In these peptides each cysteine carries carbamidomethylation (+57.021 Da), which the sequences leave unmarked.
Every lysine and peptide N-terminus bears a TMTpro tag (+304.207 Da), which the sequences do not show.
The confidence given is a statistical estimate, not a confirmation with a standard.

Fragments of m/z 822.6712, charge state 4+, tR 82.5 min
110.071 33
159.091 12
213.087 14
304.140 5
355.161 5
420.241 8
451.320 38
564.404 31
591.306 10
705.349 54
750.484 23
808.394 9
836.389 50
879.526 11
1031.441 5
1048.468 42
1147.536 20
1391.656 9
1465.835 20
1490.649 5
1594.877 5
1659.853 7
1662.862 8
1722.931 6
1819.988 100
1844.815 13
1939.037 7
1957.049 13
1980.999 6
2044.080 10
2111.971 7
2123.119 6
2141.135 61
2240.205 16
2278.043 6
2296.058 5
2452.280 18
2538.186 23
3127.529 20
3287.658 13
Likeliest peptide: DNGNMPDVPSHPQEPLGPSLEWLK plus a sodium ion in place of a proton (+21.982 Da), site not determined
Posterior probability: 45%
Lower-ranked matches: DNGNMPDVPSHPQEPLGPSLEWIK and a sodium ion in place of a proton (+21.982 Da), position not fixed by the fragments (confidence 45%)
Observed mass: 3286.656 Da
Identified fragments for the first candidate: 110.071 immonium H, 159.091 immonium W, 213.087 int PD, 420.241 b1, 451.320 y1, 564.404 y2, 591.306 b3, 705.349 b4, 750.484 y3, 808.394 a5, 836.389 b5, 879.526 y4, 1031.441 b7-NH3, 1048.468 b7, 1147.536 b8, 1594.877 y11, 1722.931 y12, 1819.988 y13, 1844.815 b14, 1939.037 y14-H2O, 1957.049 y14, 2044.080 y15, 2111.971 b17, 2123.119 y16-H2O, 2141.135 y16, 2240.205 y17, 2278.043 b19-H2O, 2296.058 b19, 2452.280 y19, 2538.186 b21, 3287.658 parent

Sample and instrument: Taxonomy: Rattus norvegicus. Sample details: material: hippocampus; time: aged (70 weeks old at start); tmt mix: ethanol gavage and water gavage rats; fraction: 22. The proteins underwent trypsin digestion. Instrument: Q Exactive HF.